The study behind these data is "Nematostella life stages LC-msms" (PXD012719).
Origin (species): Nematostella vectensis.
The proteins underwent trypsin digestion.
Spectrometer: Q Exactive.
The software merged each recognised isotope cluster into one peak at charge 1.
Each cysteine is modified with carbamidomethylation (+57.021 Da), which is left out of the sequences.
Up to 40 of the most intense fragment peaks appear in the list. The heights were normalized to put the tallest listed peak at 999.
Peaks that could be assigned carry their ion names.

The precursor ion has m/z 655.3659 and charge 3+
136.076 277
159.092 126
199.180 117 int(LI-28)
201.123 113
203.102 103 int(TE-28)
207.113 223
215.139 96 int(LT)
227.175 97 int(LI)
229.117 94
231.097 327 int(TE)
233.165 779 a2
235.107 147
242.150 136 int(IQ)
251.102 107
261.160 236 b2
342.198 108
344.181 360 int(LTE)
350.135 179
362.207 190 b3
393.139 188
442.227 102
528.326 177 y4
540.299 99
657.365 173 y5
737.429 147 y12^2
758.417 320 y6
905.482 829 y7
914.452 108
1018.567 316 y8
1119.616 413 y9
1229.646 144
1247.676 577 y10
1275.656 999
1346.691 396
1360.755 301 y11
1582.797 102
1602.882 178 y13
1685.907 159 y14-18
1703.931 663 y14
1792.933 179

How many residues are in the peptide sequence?
Residue count: 16.

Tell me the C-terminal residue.
That is lysine (K).

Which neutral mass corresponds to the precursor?
The expression (m/z − 1.00728) × 3 evaluates to 1963.076 Da.

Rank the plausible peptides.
{"FLTELIQTIFTEQRPK": "99%"}

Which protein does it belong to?
Vitellogenin (NEMVEDRAFT_v1g205229, A7S177), residues 424 to 439.

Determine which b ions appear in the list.
b2 and b3.